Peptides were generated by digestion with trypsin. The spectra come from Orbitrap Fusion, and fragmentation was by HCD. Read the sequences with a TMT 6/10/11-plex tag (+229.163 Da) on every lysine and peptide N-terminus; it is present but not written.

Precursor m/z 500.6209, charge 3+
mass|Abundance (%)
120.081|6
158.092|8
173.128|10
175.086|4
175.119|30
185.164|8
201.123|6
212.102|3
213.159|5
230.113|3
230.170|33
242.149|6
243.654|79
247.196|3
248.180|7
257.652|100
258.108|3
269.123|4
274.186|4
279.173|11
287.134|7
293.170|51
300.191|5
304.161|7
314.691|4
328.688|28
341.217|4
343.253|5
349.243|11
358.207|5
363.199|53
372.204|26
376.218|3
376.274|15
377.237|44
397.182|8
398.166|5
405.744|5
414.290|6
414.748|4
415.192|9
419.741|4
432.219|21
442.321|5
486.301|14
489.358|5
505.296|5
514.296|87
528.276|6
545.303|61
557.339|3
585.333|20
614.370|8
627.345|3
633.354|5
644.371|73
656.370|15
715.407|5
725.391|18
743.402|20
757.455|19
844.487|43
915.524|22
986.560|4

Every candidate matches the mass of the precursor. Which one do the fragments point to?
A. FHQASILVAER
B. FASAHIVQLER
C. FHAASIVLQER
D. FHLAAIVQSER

FHAASIVLQER, candidate C. Per candidate, the matched b and y ions number 6 for A, 8 for B, 18 for C and 6 for D.

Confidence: high, 99%
Fragment assignments:
mz,ion
257.652,b2++
514.296,b2
644.371,y5
545.303,y4
363.199,b5-H2O++
293.170,b3++
377.237,b1
844.487,y7
230.170,intact tag
175.119,y1
328.688,b4++
372.204,b5++
915.524,y8
432.219,y3
585.333,b3
743.402,b5
757.455,y6
725.391,b5-H2O
656.370,b4
486.301,a2
349.243,a1
173.128,internal SI-CO
415.192,y3-NH3
185.164,internal IV-CO
158.092,y1-NH3
287.134,y2-NH3
304.161,y2
120.081,immonium F
201.123,internal SI
528.276,y4-NH3
242.149,internal LQ
300.191,internal SIV
213.159,internal IV
715.407,a5
419.741,b6-H2O++
986.560,y9
341.217,internal VLQ
557.339,a3
212.102,internal AAS-H2O
627.345,y5-NH3
230.113,internal AAS
258.108,internal QE